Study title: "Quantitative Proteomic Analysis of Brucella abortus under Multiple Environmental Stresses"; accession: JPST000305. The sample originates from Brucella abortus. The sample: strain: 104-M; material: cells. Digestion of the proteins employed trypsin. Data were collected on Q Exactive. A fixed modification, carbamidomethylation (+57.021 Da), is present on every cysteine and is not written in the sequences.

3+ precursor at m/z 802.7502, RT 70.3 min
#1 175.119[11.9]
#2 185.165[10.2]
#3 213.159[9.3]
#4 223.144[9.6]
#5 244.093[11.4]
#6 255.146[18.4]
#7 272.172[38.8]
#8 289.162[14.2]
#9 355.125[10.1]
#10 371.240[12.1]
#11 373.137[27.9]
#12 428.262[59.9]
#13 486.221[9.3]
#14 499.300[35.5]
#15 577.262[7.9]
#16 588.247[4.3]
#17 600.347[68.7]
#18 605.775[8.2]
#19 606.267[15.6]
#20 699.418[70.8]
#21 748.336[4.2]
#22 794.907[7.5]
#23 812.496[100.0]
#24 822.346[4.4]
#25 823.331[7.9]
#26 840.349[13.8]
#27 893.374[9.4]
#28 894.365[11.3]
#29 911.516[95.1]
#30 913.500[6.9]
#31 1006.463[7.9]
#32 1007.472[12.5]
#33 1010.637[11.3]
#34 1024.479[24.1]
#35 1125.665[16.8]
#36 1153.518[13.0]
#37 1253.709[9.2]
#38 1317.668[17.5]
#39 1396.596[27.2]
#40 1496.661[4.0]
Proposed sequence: FTGANDYAAIEGADVVIVTAGVPR
Estimated probability: 0.99
Mods: none
Monoisotopic mass: 2405.2227 Da
Bonds covered: 13 of 23
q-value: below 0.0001
Organism: Brucella abortus
Precursor neutral mass: 2405.229 Da
Order taken from the database: F1-A8, A9-I10, G12-A13
Fragment ions: 175.119 y1 | 272.172 y2 | 371.240 y3 | 428.262 y4 | 499.300 y5 | 600.347 y6 | 699.418 y7 | 812.496 y8 | 1010.637 y10 | 1125.665 y11 | 1253.709 y13 | 840.349 b8 | 1024.479 b10 | 1153.518 b11 | 1396.596 b14 | 255.146 y2-NH3 | 588.247 b6-H2O | 822.346 b8-H2O | 823.331 b8-NH3 | 893.374 b9-H2O | 894.365 b9-NH3 | 1006.463 b10-H2O | 185.165 internal VI-CO | 213.159 internal VI | 244.093 internal GAD | 373.137 internal EGAD